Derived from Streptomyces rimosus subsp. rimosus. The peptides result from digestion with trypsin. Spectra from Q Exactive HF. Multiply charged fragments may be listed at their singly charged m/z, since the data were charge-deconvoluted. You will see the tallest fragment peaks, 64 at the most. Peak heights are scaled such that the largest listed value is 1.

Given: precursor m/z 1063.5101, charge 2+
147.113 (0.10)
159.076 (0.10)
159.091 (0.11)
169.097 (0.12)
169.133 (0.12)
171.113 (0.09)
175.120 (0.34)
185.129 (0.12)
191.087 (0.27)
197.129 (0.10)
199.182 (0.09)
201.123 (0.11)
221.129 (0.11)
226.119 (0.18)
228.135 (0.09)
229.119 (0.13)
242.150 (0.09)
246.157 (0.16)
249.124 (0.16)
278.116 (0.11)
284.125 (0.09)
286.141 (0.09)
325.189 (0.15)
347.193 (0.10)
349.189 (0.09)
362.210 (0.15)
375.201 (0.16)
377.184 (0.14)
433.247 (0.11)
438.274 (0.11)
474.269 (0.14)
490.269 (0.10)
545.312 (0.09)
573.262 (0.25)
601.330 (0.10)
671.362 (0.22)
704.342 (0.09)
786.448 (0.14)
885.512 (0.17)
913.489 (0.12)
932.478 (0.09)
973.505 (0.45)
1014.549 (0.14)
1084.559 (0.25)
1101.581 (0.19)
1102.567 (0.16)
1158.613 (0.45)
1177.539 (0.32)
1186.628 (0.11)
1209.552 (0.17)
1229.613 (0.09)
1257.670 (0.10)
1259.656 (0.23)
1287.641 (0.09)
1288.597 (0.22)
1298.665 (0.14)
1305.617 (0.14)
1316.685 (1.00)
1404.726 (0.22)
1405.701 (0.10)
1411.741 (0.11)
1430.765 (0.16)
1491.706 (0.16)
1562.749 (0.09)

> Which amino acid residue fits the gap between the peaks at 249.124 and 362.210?
It works out to 113.086, which fits leucine or isoleucine (L/I) (residue mass 113.084).

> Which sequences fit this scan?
{"TFLAMASVQGGMDIEEVAEK": "near certain"}

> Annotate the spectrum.
y(11) = 1177.54, y(14) = 1491.71, b(2) = 249.12, b(3) = 362.21, y(12) = 1305.62, a(2) = 221.13, b(4) = 433.25, y(1) = 147.11, y(3) = 347.19, y(15) = 1562.75, y(6) = 704.34